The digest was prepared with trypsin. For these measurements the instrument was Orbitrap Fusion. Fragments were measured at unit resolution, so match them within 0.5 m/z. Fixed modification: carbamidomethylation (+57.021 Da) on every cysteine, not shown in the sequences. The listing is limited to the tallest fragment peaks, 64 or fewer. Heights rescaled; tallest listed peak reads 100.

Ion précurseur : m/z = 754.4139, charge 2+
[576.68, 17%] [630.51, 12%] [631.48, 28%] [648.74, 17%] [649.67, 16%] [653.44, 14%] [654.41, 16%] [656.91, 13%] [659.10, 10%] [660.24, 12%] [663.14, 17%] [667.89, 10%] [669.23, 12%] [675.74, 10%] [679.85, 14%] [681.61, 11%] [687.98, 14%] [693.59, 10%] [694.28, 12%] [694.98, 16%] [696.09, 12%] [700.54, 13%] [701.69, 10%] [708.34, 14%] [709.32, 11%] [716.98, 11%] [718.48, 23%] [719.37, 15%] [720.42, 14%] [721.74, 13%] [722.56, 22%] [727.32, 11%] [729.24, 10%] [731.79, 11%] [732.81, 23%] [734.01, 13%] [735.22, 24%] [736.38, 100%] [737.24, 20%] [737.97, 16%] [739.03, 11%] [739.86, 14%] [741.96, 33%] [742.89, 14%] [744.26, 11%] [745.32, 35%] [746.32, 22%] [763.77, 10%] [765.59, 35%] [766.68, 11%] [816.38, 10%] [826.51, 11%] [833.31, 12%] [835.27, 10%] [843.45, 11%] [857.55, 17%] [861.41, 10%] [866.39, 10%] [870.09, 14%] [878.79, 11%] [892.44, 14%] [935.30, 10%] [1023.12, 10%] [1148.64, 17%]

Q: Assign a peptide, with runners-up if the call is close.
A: VFLSGM[Oxidation]GGLGLEIAK
Estimated confidence: very high

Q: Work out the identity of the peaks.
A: 630.51 [y6], 708.34 [b7], 745.32 [parent-H2O^2+], 765.59 [b8], 766.68 [b8 iso1], 857.55 [y9], 1148.64 [y12]

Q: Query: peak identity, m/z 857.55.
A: Assignment for m/z 857.55: y9, i.e. the last 9 residues (GGLGLEIAK), charge 1+.

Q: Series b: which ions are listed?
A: b7 and b8.